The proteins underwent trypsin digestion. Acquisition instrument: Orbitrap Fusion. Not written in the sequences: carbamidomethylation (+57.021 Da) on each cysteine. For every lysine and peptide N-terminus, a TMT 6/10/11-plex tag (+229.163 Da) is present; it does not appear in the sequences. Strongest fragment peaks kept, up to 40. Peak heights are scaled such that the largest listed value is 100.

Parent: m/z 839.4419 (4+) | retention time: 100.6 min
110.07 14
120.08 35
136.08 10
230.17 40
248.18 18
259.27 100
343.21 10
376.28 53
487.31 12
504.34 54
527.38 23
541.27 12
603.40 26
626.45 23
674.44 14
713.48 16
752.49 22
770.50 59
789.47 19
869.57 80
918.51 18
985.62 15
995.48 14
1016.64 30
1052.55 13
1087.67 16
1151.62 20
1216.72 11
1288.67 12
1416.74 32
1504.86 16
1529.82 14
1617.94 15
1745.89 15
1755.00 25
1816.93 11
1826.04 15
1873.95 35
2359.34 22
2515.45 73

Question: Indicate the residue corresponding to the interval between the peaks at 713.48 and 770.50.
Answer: The spacing of 57.02 matches glycine (G), whose residue mass is 57.02.

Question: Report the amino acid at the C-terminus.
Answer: Lysine, i.e. K.

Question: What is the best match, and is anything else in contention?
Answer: LALVSGVFAESGQNASSTDEMLEDAVQK
Probability correct: 0.90

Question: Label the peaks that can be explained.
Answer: immonium F = 120.08; tag ion = 230.17; y1 = 376.28; y2-NH3 = 487.31; y2 = 504.34; b3 = 527.38; y3 = 603.40; b4 = 626.45; y4 = 674.44; b5 = 713.48; b6-H2O = 752.49; b6 = 770.50; y5 = 789.47; b7 = 869.57; y6 = 918.51; b8 = 1016.64; b9 = 1087.67; b10 = 1216.72

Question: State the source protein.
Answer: Pyruvate kinase (pyk, P80885), residues 411 to 438.

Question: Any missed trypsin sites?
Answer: Zero.